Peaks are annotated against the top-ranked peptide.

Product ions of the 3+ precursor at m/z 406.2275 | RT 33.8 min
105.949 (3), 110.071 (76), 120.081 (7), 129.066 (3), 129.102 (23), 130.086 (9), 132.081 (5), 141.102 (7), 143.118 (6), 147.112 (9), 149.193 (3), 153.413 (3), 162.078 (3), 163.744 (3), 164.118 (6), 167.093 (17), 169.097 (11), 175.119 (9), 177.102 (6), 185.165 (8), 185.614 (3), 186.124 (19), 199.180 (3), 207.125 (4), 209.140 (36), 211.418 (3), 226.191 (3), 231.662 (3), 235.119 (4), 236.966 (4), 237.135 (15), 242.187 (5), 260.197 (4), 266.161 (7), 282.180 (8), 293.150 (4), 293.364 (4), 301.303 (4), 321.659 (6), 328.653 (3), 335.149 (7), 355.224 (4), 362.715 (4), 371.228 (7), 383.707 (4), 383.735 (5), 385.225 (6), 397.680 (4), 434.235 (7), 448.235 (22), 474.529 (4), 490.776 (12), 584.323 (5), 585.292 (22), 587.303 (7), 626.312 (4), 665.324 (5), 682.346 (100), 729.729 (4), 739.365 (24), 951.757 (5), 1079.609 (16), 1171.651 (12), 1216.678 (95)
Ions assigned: 175.119 (y1 +R), 335.149 (y2 +C[Carbamidomethyl]), 448.235 (y3 +I), 585.292 (y4 +H), 293.150 (y4^2+), 682.346 (y5 +P), 434.235 (y6^2+ +K[Carbamidomethyl]), 490.776 (y7^2+ +I), 1079.609 (y8 +V), 237.135 (b2 +HV), 385.225 (b6^2+), 665.324 (y5-NH3), 209.140 (a2), 1216.678 (precursor), 207.125 (PH-CO internal), 235.119 (PH internal), 110.071 (imm(H))
Best match: HVIK[Carbamidomethyl]PHIC[Carbamidomethyl]R, 0.40; other, 0.60
Measured neutral mass: 1215.661 Da

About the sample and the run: Biological source: Apis mellifera. Sample conditions: material: crude venom. The peptides come from proteins digested with trypsin. Instrument for these spectra: Q Exactive HF-X.